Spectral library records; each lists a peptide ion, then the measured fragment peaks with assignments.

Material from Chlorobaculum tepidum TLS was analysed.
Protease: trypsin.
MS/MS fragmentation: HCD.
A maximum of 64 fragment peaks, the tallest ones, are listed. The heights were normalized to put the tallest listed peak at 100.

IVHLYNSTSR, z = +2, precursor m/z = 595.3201
185.092	7	?
185.165	19	a2
189.087	3	ST internal
191.085	4	?
197.128	3	?
213.160	5	b2
215.139	4	?
219.080	5	?
223.155	32	HL-CO internal
228.134	3	?
237.135	12	VH internal
251.150	30	HL internal
282.109	4	?
303.177	3	?
304.130	5	?
332.208	6	b3-H2O
350.219	42	b3
357.068	4	?
378.215	4	?
396.204	6	?
435.310	5	a4
442.278	7	?
450.231	4	y4
463.303	5	b4
480.239	6	y8-H2O^2
480.732	4	y8-NH3^2
482.273	18	?
489.244	74	y8^2
509.580	3	?
517.766	8	?
523.264	5	?
538.778	9	y9^2
547.250	4	y5-NH3
564.275	15	y5
652.308	7	?
656.287	3	?
710.312	4	y6-NH3
719.378	3	?
727.265	5	?
727.338	100	y6
743.407	4	?
751.375	20	?
773.394	6	?
785.874	3	?
807.400	6	?
823.400	5	y7-NH3
832.414	4	?
838.354	4	?
840.421	94	y7
841.055	3	?
850.444	12	?
870.034	3	?
886.475	8	?
906.463	5	?
937.474	20	?
960.462	4	y8-NH3
971.471	3	?
976.514	5	?
977.481	44	y8
1002.199	4	?
1002.320	4	?
1034.527	10	?
1056.695	4	?
1076.544	3	y9
Conf.: 99%

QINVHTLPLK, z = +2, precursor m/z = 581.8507
183.149	28	LP-CO internal
196.144	23	?
197.128	37	?
199.180	12	?
211.144	19	LP internal
214.155	66	a2
224.139	11	b2-H2O
225.123	11	b2-NH3
233.164	13	?
239.114	9	HT internal
242.150	12	b2
260.197	19	y2
261.160	9	?
275.176	10	?
303.170	9	?
338.182	29	b3-H2O
339.166	30	b3-NH3
339.239	9	y3-H2O
352.199	9	HTL internal
354.725	15	y6^2
356.194	11	b3
357.250	100	y3
394.725	12	b7-H2O^2
410.240	12	?
437.251	13	b4-H2O
438.236	8	b4-NH3
443.251	8	b8-H2O^2
447.258	8	?
452.225	13	NVHT internal
461.281	8	y8^2
470.334	21	y4
471.266	8	?
528.290	20	?
547.299	28	?
563.841	7	?
564.333	15	?
565.311	16	?
571.382	24	y5
572.846	60	prec-H2O^2
573.340	58	prec-NH3^2
574.311	11	b5-H2O
575.294	16	b5-NH3
656.348	15	?
657.349	19	?
658.330	12	?
675.357	9	b6-H2O
676.342	21	b6-NH3
690.431	8	y6-H2O
693.369	7	b6
708.441	45	y6
739.386	13	?
743.422	7	?
745.402	7	?
770.431	12	?
771.417	25	?
788.442	24	b7-H2O
789.429	34	b7-NH3
803.386	7	?
806.454	10	b7
807.509	14	y7
822.437	7	?
921.552	63	y8
936.550	14	?
999.565	14	b9-NH3
Conf.: 99%

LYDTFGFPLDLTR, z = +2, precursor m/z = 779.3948
181.374	16	?
187.071	14	?
197.128	16	LT-H2O internal
200.139	15	?
215.138	15	LT internal
217.081	15	DT internal
221.128	16	?
235.106	15	?
244.165	21	?
249.159	77	a2
261.159	17	?
263.137	16	?
276.167	19	y2
277.154	32	b2
303.828	15	?
367.197	17	?
389.251	65	y3
392.181	28	b3
439.702	16	?
504.281	18	y4
628.963	16	?
714.414	100	y6
752.359	24	?
763.475	19	?
861.476	30	y7
918.505	98	y8
1065.573	37	y9
1066.575	48	y9 13C
1166.618	33	y10
1281.645	33	y11
1282.654	37	y11 13C
Conf.: 90%